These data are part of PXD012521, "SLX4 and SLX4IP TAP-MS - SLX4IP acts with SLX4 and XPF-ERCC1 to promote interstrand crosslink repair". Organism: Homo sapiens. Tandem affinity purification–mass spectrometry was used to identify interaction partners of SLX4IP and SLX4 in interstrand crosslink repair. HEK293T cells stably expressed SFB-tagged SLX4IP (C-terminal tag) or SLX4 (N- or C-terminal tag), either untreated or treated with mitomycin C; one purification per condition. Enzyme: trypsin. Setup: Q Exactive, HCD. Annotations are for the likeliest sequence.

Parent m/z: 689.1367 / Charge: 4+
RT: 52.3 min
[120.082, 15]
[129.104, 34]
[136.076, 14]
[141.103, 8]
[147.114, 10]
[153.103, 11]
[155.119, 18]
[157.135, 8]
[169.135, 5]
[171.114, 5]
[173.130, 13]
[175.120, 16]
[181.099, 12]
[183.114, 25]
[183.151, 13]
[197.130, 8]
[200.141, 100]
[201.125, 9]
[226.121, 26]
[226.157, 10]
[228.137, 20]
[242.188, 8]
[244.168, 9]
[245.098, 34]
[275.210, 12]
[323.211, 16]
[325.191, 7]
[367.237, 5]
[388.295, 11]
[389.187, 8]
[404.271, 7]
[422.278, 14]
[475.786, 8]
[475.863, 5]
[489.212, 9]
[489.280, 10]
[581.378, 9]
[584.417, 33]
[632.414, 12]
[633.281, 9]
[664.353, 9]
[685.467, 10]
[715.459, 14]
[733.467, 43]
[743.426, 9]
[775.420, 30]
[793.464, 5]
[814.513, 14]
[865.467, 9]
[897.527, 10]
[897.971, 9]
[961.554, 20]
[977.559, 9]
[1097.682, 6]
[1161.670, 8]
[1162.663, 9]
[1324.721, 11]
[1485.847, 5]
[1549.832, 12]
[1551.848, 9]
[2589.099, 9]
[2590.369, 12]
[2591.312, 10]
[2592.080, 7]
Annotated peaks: 147.114 [y1 +K], 275.210 [y2 +K], 388.295 [y3 +L], 584.417 [y5 +PV], 685.467 [y6 +T], 814.513 [y7 +E], 961.554 [y8 +M(ox)], 1161.670 [y10 +SI], 1324.721 [y11 +Y], 1549.832 [y13 +PQ], 775.420 [y13^2+], 228.137 [b2 +NL], 325.191 [b3 +P], 129.104 [y1-H2O], 1485.847 [y13-CH4SO], 743.426 [y13-CH4SO^2+], 2590.369 [b23-NH3], 200.141 [a2], 323.211 [int PPK], 389.187 [int PQY], 422.278 [int PPKV], 136.076 [immonium Y]
Top hit: NLPPKVPITPM(ox)PQYSIM(ox)ETPVLKK
How sure: high, 99%
Other contenders: -
Modified residues: oxidation on M11 and oxidation on M17; Monoisotopic mass: 2752.4907 Da; Precursor mass error: +9.8 ppm; Share of listed intensity explained: 46%; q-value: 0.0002; Protein's organism: Homo sapiens